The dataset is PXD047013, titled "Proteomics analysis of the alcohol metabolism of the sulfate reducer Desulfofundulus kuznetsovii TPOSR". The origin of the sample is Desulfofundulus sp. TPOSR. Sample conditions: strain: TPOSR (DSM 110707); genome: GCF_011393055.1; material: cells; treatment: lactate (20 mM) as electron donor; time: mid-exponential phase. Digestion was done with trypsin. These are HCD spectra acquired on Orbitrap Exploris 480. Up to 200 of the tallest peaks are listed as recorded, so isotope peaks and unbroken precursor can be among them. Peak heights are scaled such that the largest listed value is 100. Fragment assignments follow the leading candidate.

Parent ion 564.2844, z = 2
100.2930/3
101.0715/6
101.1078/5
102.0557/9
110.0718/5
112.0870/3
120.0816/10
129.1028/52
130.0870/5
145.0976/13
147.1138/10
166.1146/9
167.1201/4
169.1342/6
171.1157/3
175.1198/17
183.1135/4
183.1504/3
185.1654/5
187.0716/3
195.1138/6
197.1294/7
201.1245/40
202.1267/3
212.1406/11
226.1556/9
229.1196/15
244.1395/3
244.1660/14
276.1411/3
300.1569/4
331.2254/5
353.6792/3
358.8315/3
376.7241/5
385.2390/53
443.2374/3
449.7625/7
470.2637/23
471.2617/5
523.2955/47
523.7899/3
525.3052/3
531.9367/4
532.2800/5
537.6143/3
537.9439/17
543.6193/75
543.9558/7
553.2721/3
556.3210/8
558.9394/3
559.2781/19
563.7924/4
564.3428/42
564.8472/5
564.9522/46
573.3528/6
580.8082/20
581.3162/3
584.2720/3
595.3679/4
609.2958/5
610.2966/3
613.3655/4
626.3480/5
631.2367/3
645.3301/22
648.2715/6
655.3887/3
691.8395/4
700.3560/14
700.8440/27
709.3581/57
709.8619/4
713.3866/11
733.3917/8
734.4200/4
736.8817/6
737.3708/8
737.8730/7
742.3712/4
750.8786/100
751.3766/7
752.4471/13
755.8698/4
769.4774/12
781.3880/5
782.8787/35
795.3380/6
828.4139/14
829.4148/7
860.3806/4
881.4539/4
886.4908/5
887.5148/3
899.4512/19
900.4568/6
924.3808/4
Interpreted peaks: y1 +K 147.1138, y2 +P 244.1660, y4 +PE 470.2637, y6 +GV 626.3480, y7 +S 713.3866, y8 +D 828.4139, y9 +A 899.4512, b2 +DL 229.1196, b3 +A 300.1569, y1-H2O 129.1028, y1-NH3 130.0870, y2-H2O 226.1556, a2 201.1245, imm K 101.1078, imm E 102.0557, a2 M+1 202.1267, y8 M+1 829.4148, y9 M+1 900.4568
Peptide: DLADSGVPEPK
Match confidence: 0.99
Lower-ranked matches: nothing close
Mods: none
Chemical formula: C48H78N12O19
Monoisotopic mass: 1126.5506 Da
Share of listed intensity explained: 21%
Backbone bonds with an ion: 7 of 10
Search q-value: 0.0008
Protein: endopeptidase La (SAMN02745219_00817, A0A1M6D3Z8)
Protein positions: 270-280
Neutral mass: 1126.554 Da
Residues the ladder does not order: D1-L2, G6-V7, P8-E9